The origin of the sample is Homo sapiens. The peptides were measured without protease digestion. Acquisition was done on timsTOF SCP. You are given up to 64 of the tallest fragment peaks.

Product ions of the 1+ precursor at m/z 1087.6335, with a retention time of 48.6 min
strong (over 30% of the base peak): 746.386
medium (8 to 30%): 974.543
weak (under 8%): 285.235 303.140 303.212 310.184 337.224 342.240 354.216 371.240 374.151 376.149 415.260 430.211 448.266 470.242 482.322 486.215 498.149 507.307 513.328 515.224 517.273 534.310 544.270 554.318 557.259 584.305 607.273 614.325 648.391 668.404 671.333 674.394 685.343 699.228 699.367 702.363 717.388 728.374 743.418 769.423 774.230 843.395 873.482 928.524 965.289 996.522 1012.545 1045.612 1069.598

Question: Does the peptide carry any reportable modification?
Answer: The answer is no.

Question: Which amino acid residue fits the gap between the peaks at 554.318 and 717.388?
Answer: Gap: 163.070 | Match: tyrosine (Y) | Residue mass: 163.063

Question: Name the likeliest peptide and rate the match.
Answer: TIRYPDPLI
Est. probability: 0.99

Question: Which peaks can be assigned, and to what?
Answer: 746.386 b6; 554.318 y5; 534.310 b4; 728.374 b6-H2O; 717.388 y6; 371.240 b3; 342.240 y3; 873.482 y7; 1069.598 precursor-H2O; 517.273 b4-NH3; 614.325 b5-NH3; 376.149 internal-YPD; 699.367 y6-H2O

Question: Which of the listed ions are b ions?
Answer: b3, b4 and b6.

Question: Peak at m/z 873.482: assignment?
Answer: The ion y7 accounts for m/z 873.482: the last 7 residues (RYPDPLI), charge 1+.